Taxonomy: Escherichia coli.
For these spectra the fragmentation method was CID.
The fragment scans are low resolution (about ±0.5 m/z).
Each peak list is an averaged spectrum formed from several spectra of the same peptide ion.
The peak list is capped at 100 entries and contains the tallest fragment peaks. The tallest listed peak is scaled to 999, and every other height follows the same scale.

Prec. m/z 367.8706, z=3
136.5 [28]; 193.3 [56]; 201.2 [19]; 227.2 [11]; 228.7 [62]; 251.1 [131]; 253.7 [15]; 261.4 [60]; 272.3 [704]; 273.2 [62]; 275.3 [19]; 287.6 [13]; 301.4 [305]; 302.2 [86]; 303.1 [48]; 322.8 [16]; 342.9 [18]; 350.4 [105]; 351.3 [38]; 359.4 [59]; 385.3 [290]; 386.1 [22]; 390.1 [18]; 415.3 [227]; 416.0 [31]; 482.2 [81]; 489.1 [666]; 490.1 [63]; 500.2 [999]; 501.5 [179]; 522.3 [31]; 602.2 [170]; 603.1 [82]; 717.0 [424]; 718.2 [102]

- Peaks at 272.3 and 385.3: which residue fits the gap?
  Spacing 113.0 -> leucine or isoleucine (L/I), residue mass 113.1.

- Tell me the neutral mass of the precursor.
  1100.590 Da, found by subtracting 1.00728 from the m/z and multiplying the difference by 3.

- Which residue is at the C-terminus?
  Arginine (R).

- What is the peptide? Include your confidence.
  M(ox)LEVLDIPR
Match confidence: 0.99

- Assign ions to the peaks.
  y2 272.3, y2^2 136.5, y3 385.3, y3^2 193.3, y4 500.2, y4^2 251.1, b3 390.1, b4 489.1, b5 602.2, b5^2 301.4, b6^2 359.4, y4-H2O 482.2, b6-H2O^2 350.4, y3 isotope 386.1, b4 isotope 490.1, b5 isotope 603.1

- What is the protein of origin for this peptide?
  Glycerol kinase (glpK, P0A6F3), residues 204 to 212.

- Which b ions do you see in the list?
  b3, b4, b5 and b6.